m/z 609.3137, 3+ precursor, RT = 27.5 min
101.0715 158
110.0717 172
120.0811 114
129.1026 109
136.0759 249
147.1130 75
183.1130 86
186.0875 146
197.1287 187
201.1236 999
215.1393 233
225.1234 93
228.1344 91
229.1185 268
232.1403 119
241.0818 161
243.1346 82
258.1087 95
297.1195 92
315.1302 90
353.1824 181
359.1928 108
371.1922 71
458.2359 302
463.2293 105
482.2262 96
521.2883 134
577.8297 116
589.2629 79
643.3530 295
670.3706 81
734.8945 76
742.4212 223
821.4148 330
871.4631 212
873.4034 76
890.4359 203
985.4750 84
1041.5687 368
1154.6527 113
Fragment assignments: 232.14 (y2 +GR), 458.24 (y4 +PE), 643.35 (y6 +GK), 742.42 (y7 +V), 871.46 (y8 +E), 1041.57 (y10 +GL), 521.29 (y10^2), 1154.65 (y11 +L), 577.83 (y11^2), 670.37 (y13^2 +GQ), 734.89 (y14^2 +E), 229.12 (b2 +DL), 201.12 (a2), 186.09 (GQ internal), 215.14 (LE-CO internal), 225.12 (LE-H2O internal), 243.13 (LE internal), 297.12 (EGQ-H2O internal), 315.13 (EGQ internal), 101.07 (immonium Q)
Assignment: DLEEGQLGLEVGKPEGR
Reliability: 99%
Modifications: none; Chemical formula: C77H128N22O29; Error: -1.4 ppm; Bond coverage: 10 of 16; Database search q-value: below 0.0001

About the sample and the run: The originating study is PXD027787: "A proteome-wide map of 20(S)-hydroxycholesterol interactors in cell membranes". The biological material was derived from Mus musculus. The sample: strain: NIH3T3; material: cell lysate; extract: biotinylated 20(S)-hydroxycholesterol probe pulldown. Digestion enzyme: trypsin. Fragmented using HCD.